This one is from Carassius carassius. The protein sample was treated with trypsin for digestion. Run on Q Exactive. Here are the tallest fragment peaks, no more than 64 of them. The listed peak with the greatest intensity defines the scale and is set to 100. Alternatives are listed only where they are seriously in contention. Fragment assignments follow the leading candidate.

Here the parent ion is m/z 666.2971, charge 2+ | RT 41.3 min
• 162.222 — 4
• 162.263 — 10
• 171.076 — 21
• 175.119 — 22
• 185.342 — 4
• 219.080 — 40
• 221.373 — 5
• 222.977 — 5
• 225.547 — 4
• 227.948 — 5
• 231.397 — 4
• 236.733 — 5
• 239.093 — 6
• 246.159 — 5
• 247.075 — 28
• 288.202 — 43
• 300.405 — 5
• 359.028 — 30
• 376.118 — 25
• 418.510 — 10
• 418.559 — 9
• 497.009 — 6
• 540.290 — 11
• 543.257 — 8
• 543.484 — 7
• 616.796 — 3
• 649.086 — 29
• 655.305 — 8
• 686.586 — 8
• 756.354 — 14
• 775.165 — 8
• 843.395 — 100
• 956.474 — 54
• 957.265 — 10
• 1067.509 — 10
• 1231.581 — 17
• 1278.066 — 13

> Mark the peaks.
843.395 -> y7 | 956.474 -> y8 | 288.202 -> y2 | 219.080 -> a2 | 247.075 -> b2 | 376.118 -> b3 | 175.119 -> y1 | 756.354 -> y6 | 540.290 -> y4 | 1067.509 -> y9-18 | 655.305 -> y5 | 543.257 -> y9^2

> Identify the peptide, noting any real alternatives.
DMELSTDHDLR (99%)